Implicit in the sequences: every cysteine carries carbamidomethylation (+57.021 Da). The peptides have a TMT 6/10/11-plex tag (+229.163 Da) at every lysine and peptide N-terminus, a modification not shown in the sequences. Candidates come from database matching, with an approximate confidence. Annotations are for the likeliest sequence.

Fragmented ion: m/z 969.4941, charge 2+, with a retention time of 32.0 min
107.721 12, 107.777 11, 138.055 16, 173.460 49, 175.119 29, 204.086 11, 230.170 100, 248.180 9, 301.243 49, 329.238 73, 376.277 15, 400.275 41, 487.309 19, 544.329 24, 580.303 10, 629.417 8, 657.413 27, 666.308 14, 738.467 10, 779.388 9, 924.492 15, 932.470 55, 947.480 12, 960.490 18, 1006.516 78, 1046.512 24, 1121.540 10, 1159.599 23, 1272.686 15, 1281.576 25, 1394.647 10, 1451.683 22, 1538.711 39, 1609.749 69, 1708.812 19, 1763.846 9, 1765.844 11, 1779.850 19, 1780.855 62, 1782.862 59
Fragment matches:
* 175.119 = y_1+
* 230.170 = cleaved tag
* 301.243 = a_1+
* 329.238 = b_1+
* 400.275 = b_2+
* 487.309 = b_3+
* 544.329 = b_4+
* 629.417 = a_5+
* 657.413 = b_5+
* 666.308 = y_5+
* 779.388 = y_6+
* 932.470 = b_7+
* 960.490 = parent-H2O++
* 1006.516 = y_8+
* 1046.512 = b_8+
* 1121.540 = y_9+
* 1159.599 = b_9+
* 1272.686 = b_10+
* 1281.576 = y_10+
* 1394.647 = y_11+
* 1451.683 = y_12+
* 1538.711 = y_13+
* 1609.749 = y_14+
Suggested sequence: VASGICDNLLTCVMR [0.99]
Modifications: only the fixed ones
Chemical formula: C77[13C]4H141N22[15N]O25S3
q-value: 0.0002
Source protein: Phosphopantothenoylcysteine decarboxylase (PPCDC, Q96CD2)
Protein positions: 111-125
Organism: Homo sapiens
Precursor neutral mass: 1936.974 Da

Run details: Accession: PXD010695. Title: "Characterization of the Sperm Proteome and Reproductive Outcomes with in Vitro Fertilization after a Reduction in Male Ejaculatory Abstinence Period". The sample was taken from Homo sapiens. Conditions of this sample: material: sperm from semen; clinical group: normal. Proteolysis: trypsin. The instrument in this experiment was Orbitrap Fusion; ions were fragmented by HCD.